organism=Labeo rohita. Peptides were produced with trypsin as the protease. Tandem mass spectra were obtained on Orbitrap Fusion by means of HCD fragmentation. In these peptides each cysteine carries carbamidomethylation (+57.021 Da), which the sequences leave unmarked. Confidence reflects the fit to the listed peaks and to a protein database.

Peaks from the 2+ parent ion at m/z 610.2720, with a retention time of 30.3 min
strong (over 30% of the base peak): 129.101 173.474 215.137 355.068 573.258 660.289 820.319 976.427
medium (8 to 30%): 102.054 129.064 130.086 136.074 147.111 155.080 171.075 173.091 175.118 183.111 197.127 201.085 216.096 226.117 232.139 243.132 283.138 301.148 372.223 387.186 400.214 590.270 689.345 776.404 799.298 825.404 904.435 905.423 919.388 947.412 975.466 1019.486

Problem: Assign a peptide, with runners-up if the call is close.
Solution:
#1 GSVGVCSPEDGR, probability 0.99

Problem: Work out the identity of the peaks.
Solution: 102.054 = imm(E) | 175.118 = y1 | 226.117 = b3-18 | 232.139 = y2 | 283.138 = b4-18 | 301.148 = b4 | 372.223 = a5 | 400.214 = b5 | 573.258 = y5 | 660.289 = y6 | 820.319 = y7 | 919.388 = y8
Probably co-isolated: ELASQVNEEAK (2+), giving 147.111 = y1 | 243.132 = b2 | 590.270 = y5 | 689.345 = y6 | 904.435 = y8 | 975.466 = y9